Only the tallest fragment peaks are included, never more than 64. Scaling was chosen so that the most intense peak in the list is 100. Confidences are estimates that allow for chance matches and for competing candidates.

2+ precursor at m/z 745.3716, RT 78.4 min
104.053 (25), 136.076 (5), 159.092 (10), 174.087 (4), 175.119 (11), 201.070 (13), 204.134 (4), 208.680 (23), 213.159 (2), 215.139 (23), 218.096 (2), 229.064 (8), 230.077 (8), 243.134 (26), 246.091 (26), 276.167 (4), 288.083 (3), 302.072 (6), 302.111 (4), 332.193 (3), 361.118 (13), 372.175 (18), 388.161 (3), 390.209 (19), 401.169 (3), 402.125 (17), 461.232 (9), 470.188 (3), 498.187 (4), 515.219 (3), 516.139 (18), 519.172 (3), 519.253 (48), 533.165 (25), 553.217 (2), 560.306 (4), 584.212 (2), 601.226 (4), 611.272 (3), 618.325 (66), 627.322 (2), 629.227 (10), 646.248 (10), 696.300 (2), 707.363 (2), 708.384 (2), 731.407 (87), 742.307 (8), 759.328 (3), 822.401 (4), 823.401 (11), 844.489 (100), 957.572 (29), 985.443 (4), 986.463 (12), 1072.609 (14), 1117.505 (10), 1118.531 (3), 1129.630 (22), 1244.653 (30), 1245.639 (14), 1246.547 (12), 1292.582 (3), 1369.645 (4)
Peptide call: MNDGDILLVENTR (high)
Formula: C61H104N18O23S
Explained intensity: 70%
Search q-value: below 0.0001
From protein: Phosphoglycerate kinase (pgk, A0A3Q8CQ30)
Protein positions: 107-119
Order not fixed by the main ion series: M1-N2
Labelled peaks:
175.12 → y1
276.17 → y2
390.21 → y3
519.25 → y4
618.33 → y5
731.41 → y6
844.49 → y7
957.57 → y8
1072.61 → y9
1129.63 → y10
1244.65 → y11
246.09 → b2
361.12 → b3
533.17 → b5
646.25 → b6
759.33 → b7
229.06 → b2-NH3
516.14 → b5-NH3
629.23 → b6-NH3
742.31 → b7-NH3
218.10 → a2
213.16 → internal LV
230.08 → internal ND
288.08 → internal DGD
401.17 → internal DGDI
402.13 → internal NDGD
104.05 → M immonium
Looks chimeric with: IEEMYDFVEQGK [z=2] - y2 204.13, b2 243.13, y3 332.19, b3 372.18, y5 560.31, y7 822.40

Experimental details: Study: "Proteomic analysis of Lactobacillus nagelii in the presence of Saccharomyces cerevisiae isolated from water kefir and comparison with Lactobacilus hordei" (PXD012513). Experimental condition: organism: Liquorilactobacillus hordei; strain: TMW 1.1822; material: whole culture cells; treatment: none (single culture); time: 10 hour; medium: water kefir medium. The digest was prepared with trypsin. Acquisition: HCD on Q Exactive HF.